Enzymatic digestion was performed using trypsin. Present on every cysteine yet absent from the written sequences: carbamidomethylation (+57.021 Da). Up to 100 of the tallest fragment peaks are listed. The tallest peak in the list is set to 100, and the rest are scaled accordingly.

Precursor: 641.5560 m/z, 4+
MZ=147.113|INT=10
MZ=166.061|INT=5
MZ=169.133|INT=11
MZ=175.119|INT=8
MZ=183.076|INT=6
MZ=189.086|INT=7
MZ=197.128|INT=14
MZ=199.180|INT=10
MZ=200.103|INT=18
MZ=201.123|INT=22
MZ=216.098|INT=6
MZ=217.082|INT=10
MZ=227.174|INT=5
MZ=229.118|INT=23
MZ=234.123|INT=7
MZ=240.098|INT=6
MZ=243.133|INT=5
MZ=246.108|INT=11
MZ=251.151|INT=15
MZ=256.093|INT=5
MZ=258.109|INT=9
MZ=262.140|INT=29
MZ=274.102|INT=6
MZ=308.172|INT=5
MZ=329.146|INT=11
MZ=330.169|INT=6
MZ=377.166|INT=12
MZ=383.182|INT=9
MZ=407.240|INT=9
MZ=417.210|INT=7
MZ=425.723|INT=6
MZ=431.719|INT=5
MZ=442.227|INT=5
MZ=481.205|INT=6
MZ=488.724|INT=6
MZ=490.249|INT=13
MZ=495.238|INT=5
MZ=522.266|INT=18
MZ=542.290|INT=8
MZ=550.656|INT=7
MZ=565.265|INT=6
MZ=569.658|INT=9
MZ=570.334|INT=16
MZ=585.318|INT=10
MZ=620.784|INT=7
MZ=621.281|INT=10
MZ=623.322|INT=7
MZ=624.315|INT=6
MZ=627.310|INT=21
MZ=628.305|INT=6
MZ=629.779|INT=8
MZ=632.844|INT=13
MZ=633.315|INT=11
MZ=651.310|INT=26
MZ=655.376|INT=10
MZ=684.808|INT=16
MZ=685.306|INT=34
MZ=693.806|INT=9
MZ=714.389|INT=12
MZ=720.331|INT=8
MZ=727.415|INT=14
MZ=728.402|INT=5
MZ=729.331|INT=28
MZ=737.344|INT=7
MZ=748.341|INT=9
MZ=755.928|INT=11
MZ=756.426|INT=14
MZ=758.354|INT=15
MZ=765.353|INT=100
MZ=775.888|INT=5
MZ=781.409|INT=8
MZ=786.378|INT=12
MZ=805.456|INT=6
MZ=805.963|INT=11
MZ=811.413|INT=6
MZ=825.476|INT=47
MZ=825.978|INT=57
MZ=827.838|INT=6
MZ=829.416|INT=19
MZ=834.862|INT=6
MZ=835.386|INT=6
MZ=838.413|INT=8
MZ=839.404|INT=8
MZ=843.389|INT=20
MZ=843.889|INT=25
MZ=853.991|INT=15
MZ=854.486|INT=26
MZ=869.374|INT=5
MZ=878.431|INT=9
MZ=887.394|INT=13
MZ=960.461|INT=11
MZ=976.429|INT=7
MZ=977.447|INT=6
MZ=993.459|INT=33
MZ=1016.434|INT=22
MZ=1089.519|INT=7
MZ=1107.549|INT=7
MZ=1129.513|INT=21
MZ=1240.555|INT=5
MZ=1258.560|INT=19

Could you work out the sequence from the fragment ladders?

The neutral mass of the precursor (m/z 641.5560, 4+) is 2562.195 Da.

y ions: C-terminus first, starting mass water plus a proton (19.018):
y1 147.113: +128.095 = K
y2 262.140: +115.027 = D
y3 377.166: +115.026 = D
y4 490.249: +113.083 = L/I
y5 627.310: +137.061 = H
y6 758.354: +131.044 = M
y7 887.394: +129.040 = E
y8 1016.434: +129.040 = E
y9 1129.513: +113.079 = L/I
y10 1258.560: +129.047 = E
From the end of the y ladder to the whole peptide (MH+): 1304.64 = an unresolved gap

Start at 1.007 (a proton) and follow the b series from the N-terminus:
b2 251.151: +250.144 = possibly H + L/I
b3 308.172: +57.021 = G
b4 407.240: +99.068 = V
b5 522.266: +115.026 = D
b6 651.310: +129.044 = E
b7 765.353: +114.043 = N
b8 878.431: +113.078 = L/I
b9 993.459: +115.028 = D

Joining the ladders at b 993.459 and y 1258.560: 312.19 = a mass that would fit R + R

These singly charged ions give only part of the sequence: [250.144]GVDENLD[312.19]ELEEMHLDDK. Read L as L or I.

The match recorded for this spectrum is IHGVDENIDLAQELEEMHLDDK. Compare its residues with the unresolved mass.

IH weighs 250.143, for the gap of 250.144.
LAQ weighs 312.180, for the gap of 312.19.
Its calculated mass is 2562.191 Da, and the precursor gives 2562.195.

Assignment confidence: 0.99
Assignments: y1 (147.11), y2 (262.14), y3 (377.17), y3++ (189.09), y4 (490.25), y5 (627.31), y6 (758.35), y7 (887.39), y8 (1016.43), y9 (1129.51), y9++ (565.27), y10 (1258.56), y10++ (629.78), y11++ (693.81), y12++ (729.33), y14++ (843.39), b2 (251.15), b3 (308.17), b4 (407.24), b5 (522.27), b6 (651.31), b7 (765.35), b7++ (383.18), b8 (878.43), b9 (993.46), y7-H2O (869.37), y10-H2O (1240.56), y10-H2O++ (620.78), y11-H2O++ (684.81), y11-NH3++ (685.31), y12-H2O++ (720.33), y14-NH3++ (834.86), b9-NH3 (976.43), b9-NH3++ (488.72), b10-NH3 (1089.52), AQ internal (200.10), ID-CO internal (201.12), ID internal (229.12), QE-H2O internal (240.10), EL internal (243.13), QE internal (258.11), AQE internal (329.15), LAQE internal (442.23), HLDD internal (481.21), y10-H2O++ iso1 (621.28), y14++ iso1 (843.89)